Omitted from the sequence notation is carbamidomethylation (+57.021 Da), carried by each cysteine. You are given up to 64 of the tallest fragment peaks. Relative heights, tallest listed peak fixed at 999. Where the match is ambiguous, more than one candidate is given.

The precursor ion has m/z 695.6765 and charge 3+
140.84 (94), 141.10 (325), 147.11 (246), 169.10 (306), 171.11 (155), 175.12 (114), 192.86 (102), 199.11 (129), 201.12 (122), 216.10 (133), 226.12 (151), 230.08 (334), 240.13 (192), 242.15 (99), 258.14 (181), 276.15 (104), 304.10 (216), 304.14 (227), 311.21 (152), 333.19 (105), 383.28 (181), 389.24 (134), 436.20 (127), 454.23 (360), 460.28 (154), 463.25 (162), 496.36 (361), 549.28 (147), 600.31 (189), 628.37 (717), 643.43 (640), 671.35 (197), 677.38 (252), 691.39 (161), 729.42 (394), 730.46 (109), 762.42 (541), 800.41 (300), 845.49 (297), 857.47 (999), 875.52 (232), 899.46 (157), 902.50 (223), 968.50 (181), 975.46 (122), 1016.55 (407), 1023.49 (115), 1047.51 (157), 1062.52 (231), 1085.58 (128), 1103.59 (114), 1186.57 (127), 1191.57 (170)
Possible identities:
- PAGLDPETLEYVEAHGTGTK (prob. 99%)
PTMs: none; Formula: C91H141N23O33; Calculated monoisotopic mass: 2084.0062 Da; Precursor error: +0.7 ppm; Explained intensity: 24%; Backbone bonds with an ion: 10 of 19; Protein: Fatty acid synthase (FASN, Q71SP7); Organism: Bos taurus; Precursor neutral mass: 2084.008 Da; Order taken from the database: P1-A2, L4-D5, P6-L9, V12-E13, G16-T19
Annotated peaks: a2 141.10; y1 147.11; b2 169.10; GTG internal 216.10; b3 226.12; AGL internal 242.15; b5 454.23; y5 463.25; y6 600.31; y7 671.35; y9 899.46; b10 1023.49; y10 1062.52; b11 1186.57; y11 1191.57

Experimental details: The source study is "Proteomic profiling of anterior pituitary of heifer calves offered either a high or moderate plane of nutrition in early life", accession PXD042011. Sample from Bos taurus. Recorded for this sample: material: anterior pituitary; treatment: high plane of nutrition; time: 21 weeks of age. The digesting enzyme was trypsin. Which instrument and fragmentation? Q Exactive HF and HCD.